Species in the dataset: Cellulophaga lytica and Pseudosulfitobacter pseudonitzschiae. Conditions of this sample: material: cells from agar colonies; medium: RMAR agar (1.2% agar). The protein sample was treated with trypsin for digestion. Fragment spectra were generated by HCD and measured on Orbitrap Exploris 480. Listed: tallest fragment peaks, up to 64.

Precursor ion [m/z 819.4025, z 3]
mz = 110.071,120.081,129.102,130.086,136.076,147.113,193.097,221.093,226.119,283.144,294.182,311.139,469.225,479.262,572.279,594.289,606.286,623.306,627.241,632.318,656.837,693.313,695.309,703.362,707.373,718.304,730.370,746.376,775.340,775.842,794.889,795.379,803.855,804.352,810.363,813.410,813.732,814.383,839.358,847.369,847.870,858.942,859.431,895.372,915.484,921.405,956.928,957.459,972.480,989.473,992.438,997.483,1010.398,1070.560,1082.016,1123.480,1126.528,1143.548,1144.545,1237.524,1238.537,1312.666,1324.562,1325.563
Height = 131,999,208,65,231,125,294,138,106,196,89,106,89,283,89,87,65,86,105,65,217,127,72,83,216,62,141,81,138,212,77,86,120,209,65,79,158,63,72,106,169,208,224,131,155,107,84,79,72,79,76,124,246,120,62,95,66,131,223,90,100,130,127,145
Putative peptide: GYENYIKEFPNGSHILDANFK (confidence 0.99)
Calculated monoisotopic mass: 2455.1808 Da
Mass error: +2.0 ppm
Backbone bonds with an ion: 11 of 20
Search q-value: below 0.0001
Protein: Tetratricopeptide TPR_1 repeat-containing protein (Celly_2286, F0RGB5)
Protein positions: 732-752
Stretches of unproven order: G1-Y2, E3-Y5, P10-I15, A18-N19
Fragment matches: 147.113 y1, 294.182 y2, 479.262 y4, 594.289 y5, 707.373 y6, 1312.666 y12, 656.837 y12^2, 730.370 y13^2, 794.889 y14^2, 858.942 y15^2, 915.484 y16^2, 221.093 b2, 627.241 b5, 989.473 b17^2, 1082.016 b19^2, 129.102 y1-H2O, 130.086 y1-NH3, 1126.528 b9-H2O, 810.363 b14-NH3^2, 193.097 a2, 813.732 parent-NH3^3, 110.071 immonium H, 120.081 immonium F, 136.076 immonium Y
Likely interfering peptide: FYYKGAELNGFAAFSGPQSNIDSDSHYMR (4+, m/z 818.87): 311.139 b2, 469.225 y3, 606.286 y4, 693.313 y5, 895.372 y7, 972.480 b8, 1010.398 y8, 1123.480 y9, 1143.548 b10, 1237.524 y10, 1324.562 y11